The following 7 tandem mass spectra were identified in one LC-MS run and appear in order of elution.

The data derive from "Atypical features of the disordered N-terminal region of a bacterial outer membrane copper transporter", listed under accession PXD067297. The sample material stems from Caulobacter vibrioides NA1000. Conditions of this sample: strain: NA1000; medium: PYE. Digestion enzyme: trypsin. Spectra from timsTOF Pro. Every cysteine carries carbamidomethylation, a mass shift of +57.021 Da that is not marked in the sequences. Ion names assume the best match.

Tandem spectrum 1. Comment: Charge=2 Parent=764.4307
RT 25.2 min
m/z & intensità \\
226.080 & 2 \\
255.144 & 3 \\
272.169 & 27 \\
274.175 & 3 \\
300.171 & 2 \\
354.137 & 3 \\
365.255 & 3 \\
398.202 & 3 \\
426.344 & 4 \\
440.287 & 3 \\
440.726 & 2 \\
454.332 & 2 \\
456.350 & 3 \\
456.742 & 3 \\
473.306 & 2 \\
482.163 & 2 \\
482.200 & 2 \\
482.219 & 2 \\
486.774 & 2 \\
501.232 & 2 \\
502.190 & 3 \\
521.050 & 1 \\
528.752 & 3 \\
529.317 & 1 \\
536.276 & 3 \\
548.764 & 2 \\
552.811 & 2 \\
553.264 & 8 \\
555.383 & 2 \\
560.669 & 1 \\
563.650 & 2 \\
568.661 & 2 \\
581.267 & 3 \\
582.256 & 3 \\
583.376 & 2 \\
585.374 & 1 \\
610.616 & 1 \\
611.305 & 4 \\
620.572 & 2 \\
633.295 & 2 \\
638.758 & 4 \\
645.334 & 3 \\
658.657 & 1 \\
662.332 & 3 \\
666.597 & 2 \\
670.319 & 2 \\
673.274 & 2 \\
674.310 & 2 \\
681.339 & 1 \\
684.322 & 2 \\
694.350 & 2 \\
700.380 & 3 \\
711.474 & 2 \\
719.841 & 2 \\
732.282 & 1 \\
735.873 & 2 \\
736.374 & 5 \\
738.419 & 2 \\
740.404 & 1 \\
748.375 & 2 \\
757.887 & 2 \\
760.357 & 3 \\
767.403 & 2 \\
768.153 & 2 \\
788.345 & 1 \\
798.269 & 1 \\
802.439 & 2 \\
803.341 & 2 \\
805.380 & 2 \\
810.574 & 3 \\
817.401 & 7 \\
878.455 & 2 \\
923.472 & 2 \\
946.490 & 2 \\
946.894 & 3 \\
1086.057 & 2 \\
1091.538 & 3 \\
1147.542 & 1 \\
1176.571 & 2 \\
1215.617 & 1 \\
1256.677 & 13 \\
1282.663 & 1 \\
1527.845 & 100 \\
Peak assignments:
272.17 y2 +PR
700.38 y12(2+)
454.33 b4
583.38 b5 +E
711.47 b6 +K
1256.68 b11
255.14 y2-NH3
528.75 y9-H2O(2+)
555.38 a5
1527.85 precursor
Likeliest peptide: KLLVEKPGEFDPR - 90%
Calculated monoisotopic mass: 1526.8457 Da
Precursor error: +0.8 ppm
Explained intensity: 48%
Organism: Caulobacter vibrioides

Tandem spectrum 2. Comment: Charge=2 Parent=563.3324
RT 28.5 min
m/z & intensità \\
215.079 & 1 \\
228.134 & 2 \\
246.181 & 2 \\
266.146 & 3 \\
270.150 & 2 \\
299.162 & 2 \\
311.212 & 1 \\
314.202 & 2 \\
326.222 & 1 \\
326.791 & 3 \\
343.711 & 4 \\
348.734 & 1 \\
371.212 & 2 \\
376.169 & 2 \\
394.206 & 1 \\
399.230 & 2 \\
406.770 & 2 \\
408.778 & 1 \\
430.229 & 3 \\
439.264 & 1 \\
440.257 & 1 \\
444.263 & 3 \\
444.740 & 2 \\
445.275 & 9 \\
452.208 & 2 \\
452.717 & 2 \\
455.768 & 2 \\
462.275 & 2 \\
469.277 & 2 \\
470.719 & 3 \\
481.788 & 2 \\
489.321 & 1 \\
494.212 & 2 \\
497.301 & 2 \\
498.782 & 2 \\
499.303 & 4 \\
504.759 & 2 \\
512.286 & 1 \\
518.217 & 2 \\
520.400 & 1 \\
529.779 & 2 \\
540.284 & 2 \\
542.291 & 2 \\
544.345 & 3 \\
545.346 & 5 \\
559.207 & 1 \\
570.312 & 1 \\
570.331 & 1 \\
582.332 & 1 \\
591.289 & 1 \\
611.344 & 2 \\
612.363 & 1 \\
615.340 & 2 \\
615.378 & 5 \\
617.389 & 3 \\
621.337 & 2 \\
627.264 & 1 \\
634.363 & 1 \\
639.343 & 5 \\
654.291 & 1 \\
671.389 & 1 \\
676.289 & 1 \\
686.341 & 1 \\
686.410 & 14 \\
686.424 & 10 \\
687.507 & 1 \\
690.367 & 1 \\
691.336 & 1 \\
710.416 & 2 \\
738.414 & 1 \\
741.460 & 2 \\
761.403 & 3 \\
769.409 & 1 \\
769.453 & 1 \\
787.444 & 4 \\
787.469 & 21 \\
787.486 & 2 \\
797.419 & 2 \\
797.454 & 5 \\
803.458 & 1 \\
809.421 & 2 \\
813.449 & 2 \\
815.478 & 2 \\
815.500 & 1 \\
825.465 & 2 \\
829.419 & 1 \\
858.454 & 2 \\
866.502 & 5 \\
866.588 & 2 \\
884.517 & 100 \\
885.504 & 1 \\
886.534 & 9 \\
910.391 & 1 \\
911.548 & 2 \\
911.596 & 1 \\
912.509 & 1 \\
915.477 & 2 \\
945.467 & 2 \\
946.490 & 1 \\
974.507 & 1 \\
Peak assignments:
246.18 y2 +VK
445.28 y4 +QA
544.35 y5 +V
615.38 y6 +A
686.42 y7 +A
343.71 y7(2+)
787.47 y8 +T
884.52 y9 +P
499.30 y10(2+) +L
440.26 b5
582.33 b7 +AA
769.45 y8-H2O
866.50 y9-H2O
228.13 int VQ
Likeliest peptide: AGLPTAAVQAVK - 99%
Calculated monoisotopic mass: 1124.6554 Da
Precursor error: -4.5 ppm
Explained intensity: 50%
Organism: Caulobacter vibrioides

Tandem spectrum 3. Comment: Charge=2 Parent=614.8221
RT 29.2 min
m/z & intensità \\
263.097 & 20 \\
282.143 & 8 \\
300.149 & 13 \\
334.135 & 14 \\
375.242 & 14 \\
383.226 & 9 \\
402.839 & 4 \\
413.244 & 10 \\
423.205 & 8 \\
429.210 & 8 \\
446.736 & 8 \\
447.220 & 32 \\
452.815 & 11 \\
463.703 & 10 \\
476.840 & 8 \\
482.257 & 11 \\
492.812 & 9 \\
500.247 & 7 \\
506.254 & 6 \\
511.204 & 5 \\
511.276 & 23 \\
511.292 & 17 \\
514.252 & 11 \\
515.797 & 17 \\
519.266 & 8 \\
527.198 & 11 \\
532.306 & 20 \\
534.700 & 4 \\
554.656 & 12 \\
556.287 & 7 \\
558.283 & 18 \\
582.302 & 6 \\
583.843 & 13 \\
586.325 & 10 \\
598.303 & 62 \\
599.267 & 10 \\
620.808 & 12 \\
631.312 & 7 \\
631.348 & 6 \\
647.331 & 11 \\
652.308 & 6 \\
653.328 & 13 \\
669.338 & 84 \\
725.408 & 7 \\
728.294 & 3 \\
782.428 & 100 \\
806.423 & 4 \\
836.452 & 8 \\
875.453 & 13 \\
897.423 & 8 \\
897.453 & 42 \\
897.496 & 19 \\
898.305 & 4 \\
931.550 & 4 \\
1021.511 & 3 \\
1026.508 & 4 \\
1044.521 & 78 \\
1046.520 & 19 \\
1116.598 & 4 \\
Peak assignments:
511.28 y5
598.30 y6 +S
669.34 y7 +A
782.43 y8 +I
897.45 y9 +D
1044.52 y10 +F
558.28 y11(2+) +A
447.22 b4
631.35 b6 +IA
423.21 y4-NH3
652.31 y7-NH3
1026.51 y10-H2O
514.25 y10-NH3(2+)
429.21 b4-H2O
Likeliest peptide: LAFDIASAGHAR - 99%
Calculated monoisotopic mass: 1227.6360 Da
Precursor error: -5.2 ppm
Explained intensity: 52%
Organism: Caulobacter vibrioides

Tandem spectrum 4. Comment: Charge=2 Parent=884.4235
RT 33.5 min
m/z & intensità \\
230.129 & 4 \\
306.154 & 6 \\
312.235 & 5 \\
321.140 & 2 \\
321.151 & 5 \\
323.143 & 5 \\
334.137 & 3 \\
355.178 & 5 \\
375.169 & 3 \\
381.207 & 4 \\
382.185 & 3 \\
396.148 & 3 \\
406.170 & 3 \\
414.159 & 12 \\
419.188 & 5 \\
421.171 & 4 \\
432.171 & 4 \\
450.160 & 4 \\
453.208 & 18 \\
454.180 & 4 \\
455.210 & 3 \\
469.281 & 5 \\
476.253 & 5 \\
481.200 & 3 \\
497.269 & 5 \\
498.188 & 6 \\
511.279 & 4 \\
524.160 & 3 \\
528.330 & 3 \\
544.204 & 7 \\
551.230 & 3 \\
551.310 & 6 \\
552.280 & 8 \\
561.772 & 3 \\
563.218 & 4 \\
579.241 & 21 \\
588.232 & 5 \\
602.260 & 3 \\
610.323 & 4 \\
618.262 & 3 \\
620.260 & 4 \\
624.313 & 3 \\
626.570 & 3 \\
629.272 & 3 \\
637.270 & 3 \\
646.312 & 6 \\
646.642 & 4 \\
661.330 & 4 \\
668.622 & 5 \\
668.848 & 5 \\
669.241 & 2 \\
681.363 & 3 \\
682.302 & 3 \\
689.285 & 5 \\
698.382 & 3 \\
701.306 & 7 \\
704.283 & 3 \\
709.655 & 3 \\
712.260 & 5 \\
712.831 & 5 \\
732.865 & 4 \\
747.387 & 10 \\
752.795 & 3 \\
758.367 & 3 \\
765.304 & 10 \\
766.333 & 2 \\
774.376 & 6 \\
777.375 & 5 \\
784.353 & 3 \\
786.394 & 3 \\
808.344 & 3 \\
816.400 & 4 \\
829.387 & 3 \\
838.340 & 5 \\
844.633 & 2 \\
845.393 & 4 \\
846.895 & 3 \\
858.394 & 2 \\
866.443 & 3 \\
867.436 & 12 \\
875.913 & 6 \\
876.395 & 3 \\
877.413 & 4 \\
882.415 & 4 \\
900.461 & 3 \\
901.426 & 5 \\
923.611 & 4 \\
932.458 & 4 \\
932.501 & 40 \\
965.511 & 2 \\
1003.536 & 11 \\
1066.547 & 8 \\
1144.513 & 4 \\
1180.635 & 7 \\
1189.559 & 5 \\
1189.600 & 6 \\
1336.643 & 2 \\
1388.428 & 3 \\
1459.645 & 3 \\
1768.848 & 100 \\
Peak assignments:
381.21 y3 +AYK
551.31 y5 +LG
698.38 y6 +F
932.50 y8 +PH
1003.54 y9 +A
1189.60 y11 +GE
1336.64 y12 +F
668.85 y12(2+)
732.87 y13(2+) +Q
432.17 b4
579.24 b5 +F
765.30 b7 +GE
681.36 y6-NH3
414.16 b4-H2O
618.26 b6-H2O
875.91 precursor-NH3(2+)
306.15 int APH
334.14 int FGE
382.19 int PHF
Likeliest peptide: SESQFGEAPHFLGAYK - 99%
Calculated monoisotopic mass: 1766.8264 Da
Precursor error: +3.4 ppm
Explained intensity: 25%
Organism: Caulobacter vibrioides

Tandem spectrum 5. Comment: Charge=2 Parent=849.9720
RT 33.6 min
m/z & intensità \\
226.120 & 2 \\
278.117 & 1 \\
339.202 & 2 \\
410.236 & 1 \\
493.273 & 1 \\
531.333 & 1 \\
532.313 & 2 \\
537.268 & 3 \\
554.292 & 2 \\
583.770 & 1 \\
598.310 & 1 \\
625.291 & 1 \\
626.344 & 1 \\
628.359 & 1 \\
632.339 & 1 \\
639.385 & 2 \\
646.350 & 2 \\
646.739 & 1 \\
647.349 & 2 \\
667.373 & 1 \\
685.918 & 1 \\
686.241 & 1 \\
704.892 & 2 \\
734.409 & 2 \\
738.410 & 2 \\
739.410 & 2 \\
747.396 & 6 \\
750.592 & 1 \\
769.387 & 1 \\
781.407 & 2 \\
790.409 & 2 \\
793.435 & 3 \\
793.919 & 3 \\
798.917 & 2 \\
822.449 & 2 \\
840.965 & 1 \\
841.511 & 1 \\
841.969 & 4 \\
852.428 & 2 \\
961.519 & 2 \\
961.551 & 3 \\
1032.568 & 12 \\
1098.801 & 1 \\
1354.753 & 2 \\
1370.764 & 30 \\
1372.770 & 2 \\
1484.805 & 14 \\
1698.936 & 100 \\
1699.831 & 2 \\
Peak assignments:
1372.77 y11
554.29 b5
667.37 b6 +L
961.52 b8 +FF
1032.57 b9 +A
1354.75 y11-H2O
537.27 b5-NH3
639.39 a6
840.97 precursor-H2O(2+)
1698.94 precursor
Likeliest peptide: TPQNLLFFAELLHR - 90%
Calculated monoisotopic mass: 1697.9253 Da
Precursor error: +2.4 ppm
Explained intensity: 54%
Organism: Caulobacter vibrioides

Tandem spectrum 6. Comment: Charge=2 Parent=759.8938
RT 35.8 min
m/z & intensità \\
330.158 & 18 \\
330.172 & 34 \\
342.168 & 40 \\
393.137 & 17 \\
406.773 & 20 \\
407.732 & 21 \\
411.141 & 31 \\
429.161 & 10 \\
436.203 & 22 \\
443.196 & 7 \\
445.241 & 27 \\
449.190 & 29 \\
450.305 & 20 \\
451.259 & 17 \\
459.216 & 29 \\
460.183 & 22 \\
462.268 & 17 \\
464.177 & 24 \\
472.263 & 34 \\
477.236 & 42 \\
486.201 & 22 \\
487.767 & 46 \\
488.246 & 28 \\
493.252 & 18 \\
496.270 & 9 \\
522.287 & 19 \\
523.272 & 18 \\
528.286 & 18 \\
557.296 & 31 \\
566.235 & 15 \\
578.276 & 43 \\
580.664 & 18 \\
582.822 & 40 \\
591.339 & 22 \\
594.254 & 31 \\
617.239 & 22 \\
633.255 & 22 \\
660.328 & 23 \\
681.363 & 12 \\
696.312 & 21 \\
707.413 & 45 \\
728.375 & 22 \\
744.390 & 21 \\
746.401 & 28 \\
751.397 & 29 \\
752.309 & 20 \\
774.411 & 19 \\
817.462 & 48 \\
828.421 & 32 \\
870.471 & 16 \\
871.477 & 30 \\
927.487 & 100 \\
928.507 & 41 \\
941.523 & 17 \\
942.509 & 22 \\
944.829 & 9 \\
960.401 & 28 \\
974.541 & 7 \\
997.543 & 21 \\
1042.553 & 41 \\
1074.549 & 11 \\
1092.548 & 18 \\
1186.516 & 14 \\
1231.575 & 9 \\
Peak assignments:
941.52 y9
1042.55 y10 +T
330.17 b3 +DTI
477.24 b4 +F
578.28 b5 +T
774.41 b7 +PV
528.29 y5-H2O
728.38 y7-NH3
459.22 b4-H2O
751.40 precursor-NH3(2+)
Likeliest peptide: DTIFTPVAQAAQTR - 85%
Calculated monoisotopic mass: 1517.7838 Da
Precursor error: -7.1 ppm
Explained intensity: 18%
Organism: Caulobacter vibrioides

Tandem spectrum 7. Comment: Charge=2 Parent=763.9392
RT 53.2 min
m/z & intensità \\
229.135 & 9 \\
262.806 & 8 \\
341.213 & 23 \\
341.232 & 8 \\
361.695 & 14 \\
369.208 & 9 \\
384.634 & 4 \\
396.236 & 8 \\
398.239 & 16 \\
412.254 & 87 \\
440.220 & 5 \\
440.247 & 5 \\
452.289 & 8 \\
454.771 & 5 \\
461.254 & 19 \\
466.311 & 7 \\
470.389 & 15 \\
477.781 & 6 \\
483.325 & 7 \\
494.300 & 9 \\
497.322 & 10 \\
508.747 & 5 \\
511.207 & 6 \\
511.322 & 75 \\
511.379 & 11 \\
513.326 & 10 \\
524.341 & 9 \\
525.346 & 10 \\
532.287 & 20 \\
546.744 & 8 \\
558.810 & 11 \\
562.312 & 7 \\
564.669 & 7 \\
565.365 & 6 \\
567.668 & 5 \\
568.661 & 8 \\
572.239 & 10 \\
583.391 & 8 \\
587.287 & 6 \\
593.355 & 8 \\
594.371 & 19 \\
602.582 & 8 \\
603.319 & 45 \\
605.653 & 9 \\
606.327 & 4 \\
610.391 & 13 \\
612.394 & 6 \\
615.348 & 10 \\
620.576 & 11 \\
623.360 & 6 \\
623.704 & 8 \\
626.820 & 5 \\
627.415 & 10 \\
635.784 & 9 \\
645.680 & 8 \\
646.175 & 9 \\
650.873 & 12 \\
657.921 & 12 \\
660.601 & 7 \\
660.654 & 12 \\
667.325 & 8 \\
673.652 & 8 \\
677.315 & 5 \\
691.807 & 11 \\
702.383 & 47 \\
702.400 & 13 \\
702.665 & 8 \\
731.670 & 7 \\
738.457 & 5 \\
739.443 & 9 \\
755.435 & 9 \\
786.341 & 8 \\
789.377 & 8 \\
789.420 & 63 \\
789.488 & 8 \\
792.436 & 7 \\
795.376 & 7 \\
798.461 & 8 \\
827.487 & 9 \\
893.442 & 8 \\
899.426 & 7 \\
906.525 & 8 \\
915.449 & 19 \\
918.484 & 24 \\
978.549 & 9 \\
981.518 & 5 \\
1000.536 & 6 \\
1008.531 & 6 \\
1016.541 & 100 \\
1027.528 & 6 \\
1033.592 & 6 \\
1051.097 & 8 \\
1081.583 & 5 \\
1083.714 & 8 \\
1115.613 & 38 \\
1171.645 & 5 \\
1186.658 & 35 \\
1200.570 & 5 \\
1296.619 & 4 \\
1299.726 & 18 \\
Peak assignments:
461.25 y4
532.29 y5 +A
603.32 y6 +A
702.38 y7 +V
789.42 y8 +S
1016.54 y10 +VQ
1115.61 y11 +V
1186.66 y12 +A
1299.73 y13 +L
341.21 b3 +NLL
412.25 b4 +A
511.32 b5 +V
610.39 b6 +V
738.46 b7 +Q
494.30 b5-NH3
593.36 b6-NH3
906.53 b9-H2O
978.55 b10-NH3
483.33 a5
755.44 precursor-NH3(2+)
398.24 int AVVQ
Likeliest peptide: NLLAVVQSVAAQSAR - 99%
Calculated monoisotopic mass: 1525.8576 Da
Precursor error: +4.1 ppm
Explained intensity: 50%
Organism: Caulobacter vibrioides